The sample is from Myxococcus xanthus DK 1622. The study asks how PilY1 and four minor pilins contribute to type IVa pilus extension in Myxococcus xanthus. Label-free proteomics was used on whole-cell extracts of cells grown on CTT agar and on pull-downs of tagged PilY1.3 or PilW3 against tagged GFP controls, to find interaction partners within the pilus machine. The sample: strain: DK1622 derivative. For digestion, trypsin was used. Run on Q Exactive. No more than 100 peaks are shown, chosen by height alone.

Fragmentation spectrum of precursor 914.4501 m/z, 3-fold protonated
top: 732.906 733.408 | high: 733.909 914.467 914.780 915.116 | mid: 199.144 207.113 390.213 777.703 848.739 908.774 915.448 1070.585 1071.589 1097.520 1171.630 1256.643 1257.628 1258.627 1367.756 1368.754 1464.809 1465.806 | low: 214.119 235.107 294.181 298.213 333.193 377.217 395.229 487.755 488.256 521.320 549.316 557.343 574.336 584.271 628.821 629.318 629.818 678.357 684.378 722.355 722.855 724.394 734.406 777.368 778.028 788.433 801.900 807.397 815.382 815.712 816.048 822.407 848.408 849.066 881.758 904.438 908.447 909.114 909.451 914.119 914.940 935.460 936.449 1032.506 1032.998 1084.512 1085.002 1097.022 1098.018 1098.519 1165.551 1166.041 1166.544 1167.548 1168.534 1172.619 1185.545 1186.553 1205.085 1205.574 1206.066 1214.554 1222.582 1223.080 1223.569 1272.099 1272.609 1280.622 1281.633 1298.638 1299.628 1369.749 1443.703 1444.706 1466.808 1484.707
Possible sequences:
  VVVNHEEQYSIWPADREN[+0.9840]ALGWK | 85%
Modifications: deamidation on N18 | Monoisotopic mass: 2740.3245 Da | Precursor mass error: +1.4 ppm | Matched intensity: 37% | Bonds covered: 15 of 22 | Measured neutral mass: 2740.328 Da
Fragment assignments:
- y(2), 333.193
- y(3), 390.213
- y(5), 574.336
- y(8)++, 487.755
- y(11), 1257.628
- y(11)++, 629.318
- y(12), 1443.703
- y(12)++, 722.355
- y(14)++, 822.407
- y(17)++, 1032.506
- y(18)++, 1097.022
- y(19)++, 1165.551
- y(20)++, 1222.582
- y(20)+++, 815.382
- y(21)++, 1272.099
- y(21)+++, 848.408
- b(2), 199.144
- b(3), 298.213
- b(5), 549.316
- b(6), 678.357
- b(7), 807.397
- b(8), 935.460
- b(10), 1185.545
- b(11), 1298.638
- b(12), 1484.707
- b(18)++, 1084.512
- b(21)++, 1205.085
- b(4)-NH3, 395.229
- b(10)-H2O, 1167.548
- b(10)-NH3, 1168.534
- b(10)-H2O++, 584.271
- b(11)-H2O, 1280.622
- a(5), 521.320
- prec-H2O+++, 908.447
- prec-NH3+++, 908.774
- y(8)++ isotope, 488.256
- y(11)++ isotope, 629.818
- y(12)++ isotope, 722.855
- y(20)+++ isotope, 815.712
- y(20)+++ 2nd isotope, 816.048
- y(21)+++ isotope, 848.739
- y(21)+++ 2nd isotope, 849.066
- prec-NH3+++ isotope, 909.114
- prec-NH3+++ 2nd isotope, 909.451
- y(18)++ isotope, 1097.520
- y(18)++ 2nd isotope, 1098.018
- y(18)++ 3rd isotope, 1098.519
- b(10) isotope, 1186.553
- y(20)++ isotope, 1223.080
- y(11) isotope, 1258.627
- y(21)++ isotope, 1272.609
- b(11)-H2O isotope, 1281.633
- y(12) isotope, 1444.706